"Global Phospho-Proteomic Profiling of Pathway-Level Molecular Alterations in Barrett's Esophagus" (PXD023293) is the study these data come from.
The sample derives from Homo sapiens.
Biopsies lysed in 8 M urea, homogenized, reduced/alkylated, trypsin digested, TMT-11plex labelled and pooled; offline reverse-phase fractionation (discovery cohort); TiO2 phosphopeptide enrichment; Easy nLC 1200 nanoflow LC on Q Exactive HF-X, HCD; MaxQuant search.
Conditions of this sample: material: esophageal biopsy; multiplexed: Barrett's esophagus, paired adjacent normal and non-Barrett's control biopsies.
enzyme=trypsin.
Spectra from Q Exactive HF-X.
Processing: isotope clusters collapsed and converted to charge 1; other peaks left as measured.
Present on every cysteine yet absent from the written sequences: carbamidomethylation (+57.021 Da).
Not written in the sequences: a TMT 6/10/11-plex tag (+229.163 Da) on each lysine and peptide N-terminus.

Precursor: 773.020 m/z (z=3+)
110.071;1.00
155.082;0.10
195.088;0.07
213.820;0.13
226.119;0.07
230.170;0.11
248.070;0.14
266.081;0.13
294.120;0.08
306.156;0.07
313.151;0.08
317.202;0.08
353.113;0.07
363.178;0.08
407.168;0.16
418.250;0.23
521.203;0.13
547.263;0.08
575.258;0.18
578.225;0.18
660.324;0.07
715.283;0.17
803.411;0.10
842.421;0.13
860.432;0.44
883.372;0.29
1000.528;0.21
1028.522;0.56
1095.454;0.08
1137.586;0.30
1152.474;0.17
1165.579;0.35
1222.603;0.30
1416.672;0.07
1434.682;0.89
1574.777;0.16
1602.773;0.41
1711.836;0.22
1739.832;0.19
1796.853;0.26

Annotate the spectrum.
266.081 y2+ +CS
353.113 y3+ +S
521.203 y5+ +PA
578.225 y6+ +G
715.283 y7+ +H
883.372 y9+ +PA
1095.454 y11+ +PD
1152.474 y12+ +G
317.202 b1+ +S
418.250 b2+ +T
803.411 b7+
860.432 b8+ +G
1028.522 b10+ +PA
1165.579 b11+ +H
1222.603 b12+ +G
1434.682 b14+ +PD
1602.773 b16+ +PA
1739.832 b17+ +H
1796.853 b18+ +G
248.070 y2-H2O+
842.421 b8-H2O+
1416.672 b14-H2O+
1000.528 a10+
1137.586 a11+
1574.777 a16+
1711.836 a17+
155.082 int. PG
195.088 int. HG
226.119 int. GPA
306.156 int. PAH
313.151 int. SGPA
363.178 int. GPAH
407.168 int. HGPD
575.258 int. PAHGPD
110.071 Imm-H
230.170 tag ion

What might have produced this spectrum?
STPGSGSGPAHGPDPAHGPASCS [0.99]